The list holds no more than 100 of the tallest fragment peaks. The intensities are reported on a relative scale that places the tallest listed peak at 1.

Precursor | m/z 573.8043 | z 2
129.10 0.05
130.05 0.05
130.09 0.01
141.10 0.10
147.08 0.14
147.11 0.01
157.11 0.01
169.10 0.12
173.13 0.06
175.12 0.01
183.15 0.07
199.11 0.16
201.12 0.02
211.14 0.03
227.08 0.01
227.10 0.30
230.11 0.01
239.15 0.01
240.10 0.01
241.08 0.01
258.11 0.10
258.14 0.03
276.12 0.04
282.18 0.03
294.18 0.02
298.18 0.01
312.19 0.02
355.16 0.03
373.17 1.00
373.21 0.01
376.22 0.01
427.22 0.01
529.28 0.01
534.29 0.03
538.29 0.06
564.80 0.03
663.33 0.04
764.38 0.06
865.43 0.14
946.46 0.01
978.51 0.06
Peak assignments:
* 147.11 = y(1)
* 376.22 = y(3)
* 534.29 = y(5)
* 663.33 = y(6)
* 764.38 = y(7)
* 865.43 = y(8)
* 978.51 = y(9)
* 538.29 = y(10)^2+
* 169.10 = b(2)
* 282.18 = b(3)
* 129.10 = y(1)-H2O
* 130.09 = y(1)-NH3
* 258.14 = y(2)-NH3
* 529.28 = y(10)-H2O^2+
* 141.10 = a(2)
* 564.80 = p-H2O^2+
* 294.18 = internal-PLT-H2O
* 312.19 = internal-PLT
Top hit: APLTTESATQK
Confidence: 99%
Modified residues: none
Chemical formula: C48H83N13O19
Monoisotopic mass: 1145.5928 Da
Precursor error: +1.1 ppm
Intensity explained: 28%
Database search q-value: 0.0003
Source protein: Large ribosomal subunit protein uL23 (rpl23a, Q54BQ3)
Residues: 92-102
Species: Dictyostelium discoideum
Measured neutral mass: 1145.594 Da
Residues the ladder does not order: S7-A8, T9-Q10

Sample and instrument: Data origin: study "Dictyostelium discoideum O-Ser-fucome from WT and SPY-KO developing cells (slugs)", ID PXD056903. The analysed material came from Dictyostelium discoideum. Recorded for this sample: strain: AX3; genotype: wild type; treatment: immunoprecipitation with anti-O-Ser-fucose antibody; extract: anti-FOS immunoprecipitate. The digesting enzyme was trypsin. Instrument and fragmentation method: Q Exactive Plus, HCD.